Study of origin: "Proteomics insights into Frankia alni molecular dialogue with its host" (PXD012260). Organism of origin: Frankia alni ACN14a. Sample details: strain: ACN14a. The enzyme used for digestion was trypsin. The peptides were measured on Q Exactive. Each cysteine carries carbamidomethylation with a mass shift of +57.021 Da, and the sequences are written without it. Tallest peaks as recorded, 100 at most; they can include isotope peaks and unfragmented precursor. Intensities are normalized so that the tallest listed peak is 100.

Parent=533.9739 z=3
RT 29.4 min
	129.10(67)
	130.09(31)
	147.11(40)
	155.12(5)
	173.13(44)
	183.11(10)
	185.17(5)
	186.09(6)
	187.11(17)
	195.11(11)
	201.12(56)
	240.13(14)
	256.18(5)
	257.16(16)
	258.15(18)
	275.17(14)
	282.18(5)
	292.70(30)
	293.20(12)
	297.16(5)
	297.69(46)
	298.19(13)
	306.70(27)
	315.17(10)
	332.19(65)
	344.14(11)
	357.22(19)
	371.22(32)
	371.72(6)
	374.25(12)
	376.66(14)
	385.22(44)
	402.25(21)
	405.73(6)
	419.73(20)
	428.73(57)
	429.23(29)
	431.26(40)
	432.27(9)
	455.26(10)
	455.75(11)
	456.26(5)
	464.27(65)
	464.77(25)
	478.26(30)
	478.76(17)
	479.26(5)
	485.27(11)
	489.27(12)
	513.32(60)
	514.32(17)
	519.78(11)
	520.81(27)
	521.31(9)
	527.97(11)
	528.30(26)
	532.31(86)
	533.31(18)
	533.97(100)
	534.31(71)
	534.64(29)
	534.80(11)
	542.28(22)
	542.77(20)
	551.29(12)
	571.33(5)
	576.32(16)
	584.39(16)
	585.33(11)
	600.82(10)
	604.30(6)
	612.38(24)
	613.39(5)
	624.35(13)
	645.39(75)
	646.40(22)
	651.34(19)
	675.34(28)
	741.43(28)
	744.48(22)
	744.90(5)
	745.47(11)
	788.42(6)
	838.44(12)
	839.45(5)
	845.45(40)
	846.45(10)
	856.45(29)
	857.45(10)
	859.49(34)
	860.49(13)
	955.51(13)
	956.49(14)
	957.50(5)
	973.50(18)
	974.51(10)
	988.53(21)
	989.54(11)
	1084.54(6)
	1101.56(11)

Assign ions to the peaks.
147.11 y1, 275.17 y2, 332.19 y3, 431.26 y4, 532.31 y5, 645.39 y6, 859.49 y8, 988.53 y9, 256.18 b2, 385.22 b3, 513.32 b4, 257.16 b4^2, 612.38 b5, 306.70 b5^2, 741.43 b6, 371.22 b6^2, 856.45 b7, 428.73 b7^2, 478.26 b8^2, 585.33 b10^2, 129.10 y1-H2O, 130.09 y1-NH3, 258.15 y2-NH3, 315.17 y3-NH3, 297.69 b5-H2O^2, 838.44 b7-H2O, 419.73 b7-H2O^2, 576.32 b10-H2O^2, 584.39 a5, 527.97 parent-H2O^3, 528.30 parent-NH3^3, 533.97 parent^3, 186.09 int. GQ, 344.14 int. VED, 429.23 int. DVLT, 298.19 b5-H2O^2 isotope, 371.72 b6^2 isotope, 432.27 y4 isotope, 478.76 b8^2 isotope, 479.26 b8^2 2nd isotope, 514.32 b4 isotope, 533.31 y5 isotope, 534.31 parent^3 isotope, 534.64 parent^3 2nd isotope, 613.39 b5 isotope, 646.40 y6 isotope, 839.45 b7-H2O isotope, 857.45 b7 isotope, 860.49 y8 isotope, 989.54 y9 isotope

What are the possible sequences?
RVEKVEDVLTVGQK
Match confidence: 99%
Looks chimeric with: LSVTVQQGIADDKAR (3+), giving 201.12 b2, 374.25 y3, 604.30 y5, 675.34 y6, 788.42 y7, 845.45 y8, 1101.56 y10